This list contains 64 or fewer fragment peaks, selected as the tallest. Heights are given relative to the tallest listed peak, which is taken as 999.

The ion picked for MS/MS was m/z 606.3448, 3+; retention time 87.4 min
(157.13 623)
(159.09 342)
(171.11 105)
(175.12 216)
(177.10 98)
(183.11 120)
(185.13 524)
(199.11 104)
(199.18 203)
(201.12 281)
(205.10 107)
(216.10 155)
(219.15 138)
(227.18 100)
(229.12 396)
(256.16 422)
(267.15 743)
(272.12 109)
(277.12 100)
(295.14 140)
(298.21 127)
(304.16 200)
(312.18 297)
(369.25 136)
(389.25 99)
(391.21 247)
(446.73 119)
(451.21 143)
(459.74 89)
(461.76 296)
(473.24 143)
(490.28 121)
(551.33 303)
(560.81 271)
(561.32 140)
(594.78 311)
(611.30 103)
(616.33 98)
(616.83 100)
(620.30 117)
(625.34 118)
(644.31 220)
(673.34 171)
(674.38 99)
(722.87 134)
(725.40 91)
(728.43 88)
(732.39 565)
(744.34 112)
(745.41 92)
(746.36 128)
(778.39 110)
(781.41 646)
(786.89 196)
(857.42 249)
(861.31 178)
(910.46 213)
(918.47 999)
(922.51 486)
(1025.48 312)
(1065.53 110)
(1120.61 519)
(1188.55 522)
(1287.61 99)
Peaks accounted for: a(2) at 157.13 | y(1) at 175.12 | b(2) at 185.13 | y(3)-H2O²⁺ at 205.10 | b(3) at 256.16 | internal LAI at 298.21 | y(2) at 312.18 | b(4) at 369.25 | y(8)²⁺ at 461.76 | y(10)²⁺ at 560.81 | y(11)-NH3²⁺ at 616.33 | y(11)-NH3²⁺ iso1 at 616.83 | y(5) at 625.34 | y(8) at 922.51 | y(10) at 1120.61
Interpretation: ALAILSQPTPSLVVDHR
How sure: 99%
Modifications: none; Chemical formula: C81H137N23O24; Theoretical neutral mass: 1816.0207 Da; Intensity explained: 29%; Bonds covered: 8 of 16; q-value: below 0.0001; Observed mass: 1816.013 Da; Stretches of unproven order: A1-L2, L5-Q7, P8-T9, P10-L12, V13-D15

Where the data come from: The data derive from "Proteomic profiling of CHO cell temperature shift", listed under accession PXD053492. Material from Cricetulus griseus was analysed. Sample details: strain: CHO-K1 (monoclonal antibody producing); material: cells; medium: SFM-II; treatment: 37 °C (no shift). Proteins were subjected to digestion with trypsin. Instrument: Orbitrap Eclipse (fragmentation by HCD).